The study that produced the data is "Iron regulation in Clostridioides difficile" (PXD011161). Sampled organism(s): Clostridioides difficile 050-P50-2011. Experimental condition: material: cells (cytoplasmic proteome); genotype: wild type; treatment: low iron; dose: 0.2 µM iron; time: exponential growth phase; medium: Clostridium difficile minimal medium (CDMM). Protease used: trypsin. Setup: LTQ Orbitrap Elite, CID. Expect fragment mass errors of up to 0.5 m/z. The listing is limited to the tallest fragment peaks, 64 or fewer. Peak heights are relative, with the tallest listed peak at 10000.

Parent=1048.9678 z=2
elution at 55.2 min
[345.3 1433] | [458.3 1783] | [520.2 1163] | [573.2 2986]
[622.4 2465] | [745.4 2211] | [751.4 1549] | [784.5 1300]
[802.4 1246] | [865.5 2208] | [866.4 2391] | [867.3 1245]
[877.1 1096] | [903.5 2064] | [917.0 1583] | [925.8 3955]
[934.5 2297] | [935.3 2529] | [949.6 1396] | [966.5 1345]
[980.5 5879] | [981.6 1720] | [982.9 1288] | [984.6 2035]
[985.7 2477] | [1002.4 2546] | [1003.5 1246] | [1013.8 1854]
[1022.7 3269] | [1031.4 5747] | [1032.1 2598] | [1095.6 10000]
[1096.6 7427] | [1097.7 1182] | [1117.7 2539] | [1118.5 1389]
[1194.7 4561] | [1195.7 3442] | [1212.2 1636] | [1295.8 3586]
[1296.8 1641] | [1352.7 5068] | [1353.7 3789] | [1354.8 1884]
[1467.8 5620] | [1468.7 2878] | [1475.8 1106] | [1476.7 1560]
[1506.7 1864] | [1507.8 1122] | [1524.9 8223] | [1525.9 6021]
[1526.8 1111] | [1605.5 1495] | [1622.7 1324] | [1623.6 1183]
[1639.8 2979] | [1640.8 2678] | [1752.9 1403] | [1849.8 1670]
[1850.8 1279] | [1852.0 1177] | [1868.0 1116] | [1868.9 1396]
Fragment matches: y9 (1095.6); y14 (1524.9); y9 13C (1096.6); y14 13C (1525.9); y8 (980.5); y13 (1467.8); y12 (1352.7); y10 (1194.7); y12 13C (1353.7); y11 (1295.8); y10 13C (1195.7); b5 (573.2); y15 (1639.8); y13 13C (1468.7); y15 13C (1640.8); b10 (1002.4); b11 (1117.7); y5 (622.4); y17++ (934.5); b7 (745.4); y7 (865.5); b9 (903.5); b10-H2O (984.6); y14-H2O (1506.7); b4 (458.3); y8 13C (981.6); b17 (1849.8); y11 13C (1296.8); y6 (751.4); b3 (345.3); y16 (1752.9); y17 13C (1868.9); b11 13C (1118.5); b15 (1622.7); b8-H2O (784.5); b17 13C (1850.8); b8 (802.4); b10 13C (1003.5); b15 13C (1623.6); y14-H2O 13C (1507.8); y17 (1868.0); b14 (1475.8); y16++ (877.1)
Best hit: TQDLDGN[Deamidated]GTVDDNEFNLTK (very strong)
PTMs: deamidation on N7
Molecular formula: C86H133N23O38
Theoretical neutral mass: 2095.9182 Da
Error: +1.4 ppm
Share of listed intensity explained: 74%
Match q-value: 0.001
Measured neutral mass: 2095.921 Da
Order not fixed by the main ion series: T1-Q2, N16-L17, T18-K19